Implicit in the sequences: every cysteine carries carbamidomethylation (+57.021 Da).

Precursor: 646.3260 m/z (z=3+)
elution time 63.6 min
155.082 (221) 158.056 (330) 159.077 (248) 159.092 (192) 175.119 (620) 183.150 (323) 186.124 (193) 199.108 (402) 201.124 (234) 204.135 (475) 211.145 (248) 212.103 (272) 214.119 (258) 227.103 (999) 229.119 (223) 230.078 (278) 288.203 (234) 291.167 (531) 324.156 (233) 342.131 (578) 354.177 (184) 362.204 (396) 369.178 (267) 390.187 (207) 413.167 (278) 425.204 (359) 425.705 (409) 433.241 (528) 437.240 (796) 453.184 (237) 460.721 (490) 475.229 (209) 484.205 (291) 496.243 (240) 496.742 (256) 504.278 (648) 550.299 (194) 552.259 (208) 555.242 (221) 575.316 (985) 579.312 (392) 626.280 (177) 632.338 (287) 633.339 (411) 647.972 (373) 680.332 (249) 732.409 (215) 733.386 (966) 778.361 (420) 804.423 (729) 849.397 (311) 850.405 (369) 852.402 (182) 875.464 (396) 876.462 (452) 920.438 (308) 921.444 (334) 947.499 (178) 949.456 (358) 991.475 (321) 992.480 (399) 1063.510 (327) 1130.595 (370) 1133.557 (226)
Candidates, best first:
  AAPEPIPEDAAAASAAAAASGK - 99%
Mods: none | Calculated monoisotopic mass: 1935.9538 Da | Intensity explained: 46% | Cleavages seen: 13 of 21 | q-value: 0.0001 | Organism: Chlamydomonas reinhardtii | Observed mass: 1935.956 Da | Residues the ladder does not order: A1-E4, P5-I6, P7-D9, S14-A15, G21-K22
Ion assignments:
155.082 (221)[n/a] 158.056 (330)[n/a] 159.077 (248)[n/a] 159.092 (192)[n/a] 175.119 (620)[n/a] 183.150 (323)[n/a] 186.124 (193)[y2-18] 199.108 (402)[n/a] 201.124 (234)[n/a] 204.135 (475)[y2] 211.145 (248)[n/a] 212.103 (272)[n/a] 214.119 (258)[AAA internal] 227.103 (999)[n/a] 229.119 (223)[n/a] 230.078 (278)[n/a] 288.203 (234)[n/a] 291.167 (531)[y3] 324.156 (233)[PEP internal] 342.131 (578)[PED internal] 354.177 (184)[n/a] 362.204 (396)[y4] 369.178 (267)[b4] 390.187 (207)[n/a] 413.167 (278)[PEDA internal] 425.204 (359)[n/a] 425.705 (409)[n/a] 433.241 (528)[y5] 437.240 (796)[PEPI internal] 453.184 (237)[n/a] 460.721 (490)[n/a] 475.229 (209)[n/a] 484.205 (291)[PEDAA internal] 496.243 (240)[n/a] 496.742 (256)[n/a] 504.278 (648)[y6] 550.299 (194)[n/a] 552.259 (208)[n/a] 555.242 (221)[PEDAAA internal] 575.316 (985)[y7] 579.312 (392)[b6] 626.280 (177)[n/a] 632.338 (287)[n/a] 633.339 (411)[n/a] 647.972 (373)[n/a] 680.332 (249)[n/a] 732.409 (215)[n/a] 733.386 (966)[y9] 778.361 (420)[n/a] 804.423 (729)[y10] 849.397 (311)[n/a] 850.405 (369)[n/a] 852.402 (182)[n/a] 875.464 (396)[y11] 876.462 (452)[n/a] 920.438 (308)[b9] 921.444 (334)[b9 iso1] 947.499 (178)[n/a] 949.456 (358)[n/a] 991.475 (321)[b10] 992.480 (399)[b10 iso1] 1063.510 (327)[n/a] 1130.595 (370)[n/a] 1133.557 (226)[b12]

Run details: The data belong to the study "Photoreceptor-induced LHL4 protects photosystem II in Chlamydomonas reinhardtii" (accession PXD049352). Species of origin: Chlamydomonas reinhardtii. The digesting enzyme was trypsin. The mass spectrometer used for acquisition was Orbitrap Exploris 480.